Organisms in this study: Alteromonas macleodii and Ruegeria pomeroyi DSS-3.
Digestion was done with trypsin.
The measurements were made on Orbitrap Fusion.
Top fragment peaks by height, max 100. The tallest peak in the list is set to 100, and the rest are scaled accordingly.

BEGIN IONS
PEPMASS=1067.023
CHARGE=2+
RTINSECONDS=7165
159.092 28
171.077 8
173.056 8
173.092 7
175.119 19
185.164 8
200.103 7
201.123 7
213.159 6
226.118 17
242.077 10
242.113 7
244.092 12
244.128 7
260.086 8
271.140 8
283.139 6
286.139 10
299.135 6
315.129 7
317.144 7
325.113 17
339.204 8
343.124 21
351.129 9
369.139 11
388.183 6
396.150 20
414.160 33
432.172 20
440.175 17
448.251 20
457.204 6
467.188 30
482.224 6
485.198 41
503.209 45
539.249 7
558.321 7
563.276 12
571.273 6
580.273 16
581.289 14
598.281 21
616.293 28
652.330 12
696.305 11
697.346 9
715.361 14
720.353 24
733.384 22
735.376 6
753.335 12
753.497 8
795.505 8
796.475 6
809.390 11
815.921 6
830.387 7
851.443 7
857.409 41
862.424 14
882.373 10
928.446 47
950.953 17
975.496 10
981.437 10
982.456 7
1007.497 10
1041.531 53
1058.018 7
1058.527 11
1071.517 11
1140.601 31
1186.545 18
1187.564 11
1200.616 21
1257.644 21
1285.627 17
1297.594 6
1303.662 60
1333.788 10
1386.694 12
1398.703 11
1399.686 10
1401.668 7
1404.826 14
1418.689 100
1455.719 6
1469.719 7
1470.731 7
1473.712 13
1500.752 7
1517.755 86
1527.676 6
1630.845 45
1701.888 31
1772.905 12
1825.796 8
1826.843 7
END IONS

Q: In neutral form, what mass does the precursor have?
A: 2132.031 Da, the result of (m/z minus 1.00728) times 2.

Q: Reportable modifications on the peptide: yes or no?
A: None.

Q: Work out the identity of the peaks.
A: 720.353 is y6, 857.409 is y7 +H, 928.446 is y8 +A, 1041.531 is y9 +L, 1140.601 is y10 +V, 1303.662 is y11 +Y, 652.330 is y11++, 1418.689 is y12 +D, 1517.755 is y13 +V, 1630.845 is y14 +L, 815.921 is y14++, 1701.888 is y15 +A, 851.443 is y15++, 1772.905 is y16 +A, 173.056 is b2 +DG, 260.086 is b3 +S, 432.172 is b5 +TA, 503.209 is b6 +A, 616.293 is b7 +L, 715.361 is b8 +V, 830.387 is b9 +D, 950.953 is b18++, 1007.497 is b19++ +L, 1401.668 is y12-NH3, 242.077 is b3-H2O, 343.124 is b4-H2O, 414.160 is b5-H2O, 485.198 is b6-H2O, 598.281 is b7-H2O, 697.346 is b8-H2O, 1058.018 is precursor-H2O++, 173.092 is int(TA), 226.118 is int(TAA-H2O), 244.128 is int(TAA), 317.144 is int(GSTA), 1058.527 is precursor-H2O++ 13C

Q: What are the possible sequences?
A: DGSTAALVDYVLAHRDTDLT, 99%
Apparently also in the isolation window: LVSLALRPAPVTDAWMSEGPQLEGIDTATR, charge 3, m/z 1065.55; its peaks: 175.119 is y1, 213.159 is b2, 448.251 is y4, 563.276 is y5, 733.384 is y7, 753.497 is b7, 862.424 is y8, 1200.616 is y11, 1257.644 is y12, 1333.788 is b13, 1404.826 is b14, 1473.712 is y14